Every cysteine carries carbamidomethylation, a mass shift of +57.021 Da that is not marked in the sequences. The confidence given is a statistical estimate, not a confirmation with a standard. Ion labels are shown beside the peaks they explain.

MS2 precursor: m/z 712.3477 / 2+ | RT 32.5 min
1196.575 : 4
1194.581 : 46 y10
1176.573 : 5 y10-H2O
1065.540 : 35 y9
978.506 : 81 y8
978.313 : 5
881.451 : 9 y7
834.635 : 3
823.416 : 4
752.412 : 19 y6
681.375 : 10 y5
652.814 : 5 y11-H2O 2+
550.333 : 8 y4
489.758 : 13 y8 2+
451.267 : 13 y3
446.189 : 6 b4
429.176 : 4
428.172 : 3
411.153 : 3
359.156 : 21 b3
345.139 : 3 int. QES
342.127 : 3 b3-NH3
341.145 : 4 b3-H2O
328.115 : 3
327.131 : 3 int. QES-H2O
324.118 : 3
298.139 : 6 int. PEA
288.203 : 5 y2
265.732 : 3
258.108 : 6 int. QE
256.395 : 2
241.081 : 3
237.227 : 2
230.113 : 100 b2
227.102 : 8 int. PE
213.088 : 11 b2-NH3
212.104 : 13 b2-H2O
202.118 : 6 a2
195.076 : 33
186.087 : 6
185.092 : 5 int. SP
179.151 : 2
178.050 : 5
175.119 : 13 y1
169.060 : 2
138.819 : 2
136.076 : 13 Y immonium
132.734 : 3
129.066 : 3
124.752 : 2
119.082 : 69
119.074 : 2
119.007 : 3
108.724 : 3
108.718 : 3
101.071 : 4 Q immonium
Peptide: TQESPEAMVYLR
Estimated probability: 99%
Next best: n/a
Mods: none; Elemental formula: C61H98N16O21S; Monoisotopic mass: 1422.6813 Da; Mass error: -0.3 ppm; Backbone bonds with an ion: 10 of 11; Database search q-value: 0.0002; Observed mass: 1422.681 Da

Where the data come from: Sample origin: Salmo salar. Recorded for this sample: material: blood serum. The sample was digested using trypsin. Instrument: Q Exactive (fragmentation by HCD).